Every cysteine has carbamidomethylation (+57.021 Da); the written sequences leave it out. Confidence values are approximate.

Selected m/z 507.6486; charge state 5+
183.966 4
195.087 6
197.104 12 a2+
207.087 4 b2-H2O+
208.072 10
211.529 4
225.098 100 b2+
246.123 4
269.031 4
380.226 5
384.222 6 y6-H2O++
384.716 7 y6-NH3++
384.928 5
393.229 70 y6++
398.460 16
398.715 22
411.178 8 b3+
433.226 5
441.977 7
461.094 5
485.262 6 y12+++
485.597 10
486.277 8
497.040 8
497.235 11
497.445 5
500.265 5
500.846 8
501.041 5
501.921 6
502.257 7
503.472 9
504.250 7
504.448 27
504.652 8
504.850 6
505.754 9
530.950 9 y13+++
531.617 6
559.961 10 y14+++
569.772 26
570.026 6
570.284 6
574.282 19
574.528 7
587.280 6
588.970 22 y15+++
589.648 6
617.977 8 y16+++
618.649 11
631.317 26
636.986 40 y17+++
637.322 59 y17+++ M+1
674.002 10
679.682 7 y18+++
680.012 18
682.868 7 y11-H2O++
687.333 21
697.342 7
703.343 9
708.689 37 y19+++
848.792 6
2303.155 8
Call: SHWSQGSSSHASRPQEPRNRSR [highly likely, 90%]
Formula: C102H160N42O35; Monoisotopic mass: 2533.2031 Da; Precursor error: +1.4 ppm; Protein: E3 ubiquitin-protein ligase Arkadia (RNF111, Q6ZNA4); Neutral mass: 2533.207 Da; Order not shown by the fragments: S1-H2, A11-E16, P17-R22

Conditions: The biological source of the sample is Homo sapiens. The sample: strain: U2OS; treatment: hydroxyurea; time: 2 h; extract: His10-SUMO-2 conjugate purification (denaturing). Cleavage enzyme: trypsin. Dissociation method: HCD.